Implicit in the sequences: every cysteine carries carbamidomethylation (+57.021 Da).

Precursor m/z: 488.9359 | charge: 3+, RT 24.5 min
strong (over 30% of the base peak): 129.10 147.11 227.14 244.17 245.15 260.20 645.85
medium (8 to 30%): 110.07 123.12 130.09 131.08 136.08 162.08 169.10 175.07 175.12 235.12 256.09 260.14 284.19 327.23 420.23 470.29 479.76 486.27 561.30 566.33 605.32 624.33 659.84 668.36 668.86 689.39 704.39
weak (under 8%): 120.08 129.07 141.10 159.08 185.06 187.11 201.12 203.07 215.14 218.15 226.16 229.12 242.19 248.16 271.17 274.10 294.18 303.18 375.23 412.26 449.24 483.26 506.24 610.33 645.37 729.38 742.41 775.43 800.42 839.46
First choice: LRTDNTIRYNAK - strong
Modifications: none; Formula: C62H105N21O20; Theoretical neutral mass: 1463.7845 Da; Precursor error: +1.0 ppm; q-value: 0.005; Species: Ectocarpus siliculosus; Observed mass: 1463.786 Da
Ions assigned:
129.10  y1-H2O
130.09  y1-NH3
136.08  Imm-Y
147.11  y1
201.12  y2-NH3
218.15  y2
483.26  precursor-NH3^3
486.27  b4
624.33  b10^2
659.84  b11^2

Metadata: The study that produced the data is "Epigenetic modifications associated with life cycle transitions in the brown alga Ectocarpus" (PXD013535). The biological material was derived from Ectocarpus siliculosus. Histones acid-extracted from isolated nuclei, TCA-precipitated, separated on 14% SDS-PAGE; bands excised and digested with trypsin/LysC (or chymotrypsin, ArgC, elastase); nanoLC-MS/MS on Q Exactive HF-X or TripleTOF 6600, Mascot search. Conditions of this sample: strain: Ec32; material: histones from isolated nuclei; extract: acid-extracted histones, SDS-PAGE gel band, protease digest. Digestion of the proteins employed trypsin. Instrument: Q Exactive HF-X (fragmentation by HCD).